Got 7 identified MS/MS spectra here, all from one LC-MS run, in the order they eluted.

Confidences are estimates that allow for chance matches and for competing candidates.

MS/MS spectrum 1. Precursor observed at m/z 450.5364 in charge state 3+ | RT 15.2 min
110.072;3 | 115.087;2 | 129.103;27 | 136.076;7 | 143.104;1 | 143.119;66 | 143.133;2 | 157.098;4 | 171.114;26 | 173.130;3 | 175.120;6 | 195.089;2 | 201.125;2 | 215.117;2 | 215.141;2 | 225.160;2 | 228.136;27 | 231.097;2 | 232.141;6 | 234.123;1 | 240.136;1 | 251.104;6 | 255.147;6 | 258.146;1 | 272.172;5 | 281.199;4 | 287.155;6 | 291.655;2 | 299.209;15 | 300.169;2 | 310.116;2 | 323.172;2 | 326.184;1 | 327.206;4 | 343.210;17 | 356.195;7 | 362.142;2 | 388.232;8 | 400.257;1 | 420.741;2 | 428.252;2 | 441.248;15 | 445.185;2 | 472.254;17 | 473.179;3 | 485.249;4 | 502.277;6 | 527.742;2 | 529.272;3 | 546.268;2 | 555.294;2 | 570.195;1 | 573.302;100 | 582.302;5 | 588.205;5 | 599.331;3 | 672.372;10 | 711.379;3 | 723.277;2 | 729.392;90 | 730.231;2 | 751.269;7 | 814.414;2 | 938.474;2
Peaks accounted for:
* 175.12 = y1
* 232.14 = y2
* 388.23 = y4
* 502.28 = y5
* 599.33 = y6
* 300.17 = y6²⁺
* 473.18 = b4
* 588.21 = b5
* 751.27 = b6
* 215.12 = y2-NH3
* 485.25 = y5-NH3
* 582.30 = y6-NH3
* 291.66 = y6-NH3²⁺
* 527.74 = y10-NH3²⁺
* 570.20 = b5-H2O
* 251.10 = a2
* 445.19 = a4
* 723.28 = a6
* 110.07 = imm(H)
* 136.08 = imm(Y)
Best match: DYGHDYPNGVGR (probable)
Theoretical neutral mass: 1348.5796 Da | Intensity explained: 14% | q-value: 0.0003 | Neutral mass: 1348.587 Da | Order not shown by the fragments: D1-H4, G9-V10
Probable second peptide in the scan: GLGVTEAPR [z=2] - b2 171.11, b3 228.14, y2 272.17, b4 327.21, y3 343.21, b5 428.25, y4 472.25, y5 573.30, y6 672.37, y7 729.39

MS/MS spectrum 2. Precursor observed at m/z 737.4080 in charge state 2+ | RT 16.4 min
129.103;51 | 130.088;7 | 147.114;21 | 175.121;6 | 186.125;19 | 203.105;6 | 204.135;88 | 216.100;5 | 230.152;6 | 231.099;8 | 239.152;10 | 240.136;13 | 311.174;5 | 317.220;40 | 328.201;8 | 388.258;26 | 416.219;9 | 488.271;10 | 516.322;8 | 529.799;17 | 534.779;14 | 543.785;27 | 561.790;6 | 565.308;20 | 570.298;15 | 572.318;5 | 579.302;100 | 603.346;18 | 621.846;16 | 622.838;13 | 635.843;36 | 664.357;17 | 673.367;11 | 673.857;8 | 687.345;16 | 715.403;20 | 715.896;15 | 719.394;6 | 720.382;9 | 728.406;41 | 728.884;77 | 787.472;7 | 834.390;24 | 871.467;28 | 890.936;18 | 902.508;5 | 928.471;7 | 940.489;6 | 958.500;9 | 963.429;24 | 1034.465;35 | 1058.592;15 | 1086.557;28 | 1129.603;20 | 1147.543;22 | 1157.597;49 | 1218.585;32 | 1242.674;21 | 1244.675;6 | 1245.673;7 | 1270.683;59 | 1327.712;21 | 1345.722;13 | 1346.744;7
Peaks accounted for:
* 147.11 = y1
* 204.14 = y2
* 317.22 = y3
* 388.26 = y4
* 516.32 = y5
* 603.35 = y6
* 787.47 = y8
* 902.51 = y9
* 1058.59 = y10
* 529.80 = y10²⁺
* 1244.68 = y12
* 622.84 = y12²⁺
* 230.15 = b2
* 416.22 = b4
* 572.32 = b5
* 687.35 = b6
* 871.47 = b8
* 958.50 = b9
* 1086.56 = b10
* 543.79 = b10²⁺
* 1157.60 = b11
* 579.30 = b11²⁺
* 1270.68 = b12
* 635.84 = b12²⁺
* 1327.71 = b13
* 664.36 = b13²⁺
* 129.10 = y1-H2O
* 130.09 = y1-NH3
* 186.13 = y2-H2O
* 940.49 = b9-H2O
* 534.78 = b10-H2O²⁺
* 570.30 = b11-H2O²⁺
* 1129.60 = a11
* 728.41 = precursor-H2O²⁺
* 728.88 = precursor-NH3²⁺
* 216.10 = int. SQ
* 1245.67 = y12 M+1
Best match: TKADRDALSQALGK (probable)
Theoretical neutral mass: 1472.7947 Da | Intensity explained: 71% | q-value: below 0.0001 | Neutral mass: 1472.801 Da | Order not shown by the fragments: T1-K2, A3-D4, A7-L8
Probable second peptide in the scan: QKALAEGEAAAMER [z=2] - y1 175.12, b3 328.20, y9 963.43, y10 1034.47, y11 1147.54, y12 1218.59

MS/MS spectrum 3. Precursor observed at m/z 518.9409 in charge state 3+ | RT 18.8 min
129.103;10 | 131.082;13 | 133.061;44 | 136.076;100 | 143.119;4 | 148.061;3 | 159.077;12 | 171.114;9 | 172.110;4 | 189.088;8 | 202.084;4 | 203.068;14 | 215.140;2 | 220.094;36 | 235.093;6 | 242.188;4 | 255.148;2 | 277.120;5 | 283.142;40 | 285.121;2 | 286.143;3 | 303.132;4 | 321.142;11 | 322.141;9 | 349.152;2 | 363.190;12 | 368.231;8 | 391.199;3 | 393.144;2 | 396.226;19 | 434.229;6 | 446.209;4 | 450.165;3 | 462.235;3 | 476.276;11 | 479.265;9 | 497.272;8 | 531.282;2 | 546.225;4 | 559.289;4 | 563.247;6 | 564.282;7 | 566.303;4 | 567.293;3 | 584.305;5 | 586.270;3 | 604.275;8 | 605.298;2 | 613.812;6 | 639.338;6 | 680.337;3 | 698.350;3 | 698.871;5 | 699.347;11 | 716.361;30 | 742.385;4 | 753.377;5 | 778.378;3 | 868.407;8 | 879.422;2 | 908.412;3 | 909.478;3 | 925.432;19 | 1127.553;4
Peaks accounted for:
* 909.48 = y7
* 1127.55 = y9
* 564.28 = y9²⁺
* 613.81 = y10²⁺
* 698.87 = y12²⁺
* 742.39 = y13²⁺
* 159.08 = b2
* 605.30 = y10-NH3²⁺
* 497.27 = b6-H2O
* 131.08 = a2
Best match: ASGLVSMSDKEFKR (probable)
Theoretical neutral mass: 1553.7872 Da | Intensity explained: 11% | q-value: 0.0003 | Neutral mass: 1553.801 Da | Order not shown by the fragments: G3-L4, S6-M7, S8-R14

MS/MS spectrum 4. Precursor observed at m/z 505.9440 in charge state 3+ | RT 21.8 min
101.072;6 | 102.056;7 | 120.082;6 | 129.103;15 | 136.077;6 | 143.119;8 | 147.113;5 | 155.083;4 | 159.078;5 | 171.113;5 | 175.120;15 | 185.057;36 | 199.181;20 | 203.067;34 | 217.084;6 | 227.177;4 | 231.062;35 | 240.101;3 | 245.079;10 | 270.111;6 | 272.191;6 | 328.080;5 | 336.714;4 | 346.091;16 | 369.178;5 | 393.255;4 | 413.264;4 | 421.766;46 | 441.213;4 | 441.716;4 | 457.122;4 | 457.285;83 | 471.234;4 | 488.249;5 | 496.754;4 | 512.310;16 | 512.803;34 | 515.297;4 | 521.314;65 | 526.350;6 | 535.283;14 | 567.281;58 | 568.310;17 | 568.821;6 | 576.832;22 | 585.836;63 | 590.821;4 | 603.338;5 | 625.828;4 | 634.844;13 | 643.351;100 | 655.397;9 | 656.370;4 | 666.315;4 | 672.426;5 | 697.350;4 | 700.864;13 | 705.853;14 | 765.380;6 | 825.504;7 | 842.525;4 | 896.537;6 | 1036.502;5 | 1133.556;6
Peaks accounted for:
* 147.11 = y1
* 666.32 = y5
* 765.38 = y6
* 1036.50 = y9
* 1133.56 = y10
* 567.28 = y10²⁺
* 227.18 = b2
* 129.10 = y1-H2O
* 535.28 = y10-CH4SO²⁺
* 199.18 = a2
* 102.06 = imm(E)
Best match: IIGVPGDVVEM[Oxidation]KDK (probable)
Theoretical neutral mass: 1514.8014 Da | Intensity explained: 15% | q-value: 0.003 | Neutral mass: 1514.810 Da | Order not shown by the fragments: G3-V4, G6-V8, E10-D13

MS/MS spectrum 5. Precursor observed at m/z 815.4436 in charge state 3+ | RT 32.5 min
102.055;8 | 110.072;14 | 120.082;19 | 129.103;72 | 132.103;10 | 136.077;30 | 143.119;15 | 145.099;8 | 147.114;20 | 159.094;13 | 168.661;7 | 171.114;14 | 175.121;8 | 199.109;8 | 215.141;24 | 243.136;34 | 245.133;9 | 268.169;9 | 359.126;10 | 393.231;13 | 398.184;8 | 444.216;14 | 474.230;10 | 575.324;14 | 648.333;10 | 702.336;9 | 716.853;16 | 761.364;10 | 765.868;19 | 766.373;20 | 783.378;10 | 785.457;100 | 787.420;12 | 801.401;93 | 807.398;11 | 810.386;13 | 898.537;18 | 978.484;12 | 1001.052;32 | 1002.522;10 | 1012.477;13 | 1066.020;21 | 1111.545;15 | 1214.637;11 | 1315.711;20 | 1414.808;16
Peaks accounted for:
* 147.11 = y1
* 575.32 = y5
* 785.46 = y7
* 393.23 = y7²⁺
* 898.54 = y8
* 1315.71 = y12
* 1414.81 = y13
* 1001.05 = y18²⁺
* 243.14 = b2
* 444.22 = b4
* 129.10 = y1-H2O
* 215.14 = a2
* 102.06 = imm(E)
* 120.08 = imm(F)
Best match: LENSPFTQIVTTNTIPLNDKAK (probable)
Theoretical neutral mass: 2443.2959 Da | Intensity explained: 46% | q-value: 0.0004 | Neutral mass: 2443.309 Da | Order not shown by the fragments: L1-E2, N3-S4, P5-I9, T11-T14, P16-L17, N18-A21

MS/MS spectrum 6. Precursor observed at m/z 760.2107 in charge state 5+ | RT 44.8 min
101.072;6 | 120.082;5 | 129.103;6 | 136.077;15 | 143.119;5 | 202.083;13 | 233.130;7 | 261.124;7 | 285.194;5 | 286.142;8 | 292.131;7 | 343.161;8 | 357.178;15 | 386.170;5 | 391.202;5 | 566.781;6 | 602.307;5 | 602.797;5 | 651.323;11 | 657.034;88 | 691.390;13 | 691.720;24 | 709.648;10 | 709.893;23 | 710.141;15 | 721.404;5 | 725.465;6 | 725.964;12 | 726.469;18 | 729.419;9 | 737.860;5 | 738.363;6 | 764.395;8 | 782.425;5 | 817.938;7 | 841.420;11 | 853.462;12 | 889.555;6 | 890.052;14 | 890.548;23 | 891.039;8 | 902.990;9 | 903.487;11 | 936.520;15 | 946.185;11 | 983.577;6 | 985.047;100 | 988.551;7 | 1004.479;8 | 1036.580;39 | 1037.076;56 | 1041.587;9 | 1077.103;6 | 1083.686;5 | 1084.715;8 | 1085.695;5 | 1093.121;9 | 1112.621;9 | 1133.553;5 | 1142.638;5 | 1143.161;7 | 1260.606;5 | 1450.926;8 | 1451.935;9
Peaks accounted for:
* 936.52 = y15²⁺
* 985.05 = y16²⁺
* 657.03 = y16³⁺
* 1041.59 = y17²⁺
* 1077.10 = y18²⁺
* 1112.62 = y19²⁺
* 841.42 = b7
* 1004.48 = b8
* 566.78 = b9²⁺
* 1260.61 = b11
* 737.86 = b13²⁺
* 286.14 = int. DVA
* 343.16 = int. DNI
* 357.18 = int. DVAA
* 101.07 = imm(Q)
* 120.08 = imm(F)
* 136.08 = imm(Y)
* 738.36 = b13²⁺ M+1
Best match: TIHDLFNYQAGVDVAAIPPLLQFKLEEDNIKER (probable)
Theoretical neutral mass: 3795.9836 Da | Intensity explained: 39% | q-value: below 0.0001 | Neutral mass: 3796.017 Da | Order not shown by the fragments: T1-N7, A10-G11, V12-D13, P19-R33

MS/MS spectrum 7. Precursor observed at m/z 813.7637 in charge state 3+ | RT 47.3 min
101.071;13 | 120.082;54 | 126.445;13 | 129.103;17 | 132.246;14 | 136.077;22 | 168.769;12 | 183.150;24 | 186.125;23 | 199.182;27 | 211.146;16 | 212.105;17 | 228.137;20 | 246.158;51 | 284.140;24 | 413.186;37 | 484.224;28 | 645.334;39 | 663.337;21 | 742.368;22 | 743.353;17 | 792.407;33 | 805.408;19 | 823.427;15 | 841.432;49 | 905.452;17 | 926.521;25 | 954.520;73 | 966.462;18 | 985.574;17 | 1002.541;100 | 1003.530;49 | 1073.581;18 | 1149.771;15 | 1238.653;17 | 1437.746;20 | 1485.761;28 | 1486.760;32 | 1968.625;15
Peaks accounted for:
* 246.16 = y2
* 645.33 = y7
* 792.41 = y8
* 1002.54 = y10
* 1073.58 = y11
* 1485.76 = y14
* 742.37 = b6
* 841.43 = b7
* 954.52 = b8
* 1437.75 = b12
* 823.43 = b7-H2O
* 926.52 = a8
* 183.15 = int. LP-CO
* 211.15 = int. LP
* 228.14 = int. QV
* 284.14 = int. PW
* 413.19 = int. PWE
* 484.22 = int. PWEA
* 101.07 = imm(Q)
* 120.08 = imm(F)
* 1486.76 = y14 M+1
Best match: VRDGWQVLPWEAPLFGVAGDAR (probable)
Theoretical neutral mass: 2438.2495 Da | Intensity explained: 67% | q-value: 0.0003 | Neutral mass: 2438.269 Da | Order not shown by the fragments: V1-Q6, P9-E11, P13-L14, G16-D20, A21-R22

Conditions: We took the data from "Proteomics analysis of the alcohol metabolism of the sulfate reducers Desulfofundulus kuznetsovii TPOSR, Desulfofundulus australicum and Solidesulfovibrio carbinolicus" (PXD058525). The sample: material: cells; genotype: wild type; treatment: electron donor: methanol; dose: 20 mM; medium: sulfate basal medium with cobalt and vitamin B12; time: mid-exponential phase. Proteins were subjected to digestion with trypsin. MS2 spectra: HCD, acquired on Orbitrap Exploris 480.